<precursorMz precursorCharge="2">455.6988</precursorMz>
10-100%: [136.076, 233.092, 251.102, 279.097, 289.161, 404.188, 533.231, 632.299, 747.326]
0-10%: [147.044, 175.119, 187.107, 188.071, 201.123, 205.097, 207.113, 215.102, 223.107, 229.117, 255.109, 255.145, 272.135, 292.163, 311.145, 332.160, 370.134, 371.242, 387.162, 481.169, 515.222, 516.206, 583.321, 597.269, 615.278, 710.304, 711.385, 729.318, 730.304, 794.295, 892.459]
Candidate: YDVEDNR
P(correct): 99%
Other candidates: none
Elemental formula: C37H55N11O16
Precursor mass error: +0.2 ppm
Share of listed intensity explained: 87%
Cleavages seen: 6 of 6
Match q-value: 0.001
Matched peaks:
  136.08 Y immonium
  175.12 y1
  187.11 DV-CO internal
  201.12 VE-CO internal
  215.10 DV internal
  229.12 VE internal
  251.10 a2
  272.14 y2-NH3
  279.10 b2
  289.16 y2
  387.16 y3-NH3
  404.19 y3
  515.22 y4-H2O
  516.21 y4-NH3
  533.23 y4
  615.28 y5-NH3
  632.30 y5
  729.32 y6-H2O
  730.30 y6-NH3
  747.33 y6

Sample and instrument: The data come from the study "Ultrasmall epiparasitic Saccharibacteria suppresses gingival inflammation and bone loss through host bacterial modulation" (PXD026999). The sample under study is from Schaalia odontolytica. Sample details: material: cell wall; medium: brain heart infusion (BHI) broth; time: 24 h growth; extract: mutanolysin-released cell wall proteins. Cleaved with trypsin. Data were collected on Orbitrap Fusion.